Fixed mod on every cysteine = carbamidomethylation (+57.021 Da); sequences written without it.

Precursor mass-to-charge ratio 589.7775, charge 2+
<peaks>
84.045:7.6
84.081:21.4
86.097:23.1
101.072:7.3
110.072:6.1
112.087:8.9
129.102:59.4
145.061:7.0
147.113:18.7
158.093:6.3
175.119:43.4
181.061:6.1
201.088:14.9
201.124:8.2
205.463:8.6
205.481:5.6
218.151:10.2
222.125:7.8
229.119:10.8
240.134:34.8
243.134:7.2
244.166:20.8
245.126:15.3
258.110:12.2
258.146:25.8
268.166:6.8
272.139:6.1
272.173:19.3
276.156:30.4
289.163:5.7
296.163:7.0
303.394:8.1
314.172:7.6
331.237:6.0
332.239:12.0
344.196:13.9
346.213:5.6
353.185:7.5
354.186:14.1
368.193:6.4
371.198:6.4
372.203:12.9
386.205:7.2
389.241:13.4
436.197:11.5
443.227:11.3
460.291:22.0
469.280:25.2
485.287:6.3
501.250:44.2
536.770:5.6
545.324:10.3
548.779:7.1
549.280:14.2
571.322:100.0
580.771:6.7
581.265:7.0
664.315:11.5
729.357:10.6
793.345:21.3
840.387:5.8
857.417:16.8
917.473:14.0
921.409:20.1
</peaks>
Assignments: 175.119 = y1; 289.163 = y2; 436.197 = y3; 549.280 = y4; 664.315 = y5; 793.345 = y6; 921.409 = y7; 258.146 = b2; 386.205 = b3; 158.093 = y1-NH3; 272.139 = y2-NH3; 485.287 = y4-CH4SO; 729.357 = y6-CH4SO; 857.417 = y7-CH4SO; 240.134 = b2-H2O; 368.193 = b3-H2O; 580.771 = p-H2O++; 581.265 = p-NH3++; 84.045 = imm. E-H2O; 84.081 = imm. K-NH3; 86.097 = imm. L/I; 101.072 = imm. Q; 112.087 = imm. R-NH3
Proposed peptide: EKQEDIM[+15.9949]NR, high, 99%
Mods: oxidation on M7 | Calculated monoisotopic mass: 1177.5397 Da | Error: +0.6 ppm | Explained intensity: 34% | Bonds covered: 7 of 8 | Organism: Homo sapiens | Measured neutral mass: 1177.540 Da | Order not fixed by the main ion series: E1-K2

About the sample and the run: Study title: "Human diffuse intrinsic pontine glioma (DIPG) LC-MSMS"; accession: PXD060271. The sample was sourced from Homo sapiens. enzyme=trypsin. Instrument and fragmentation method: Q Exactive HF, HCD.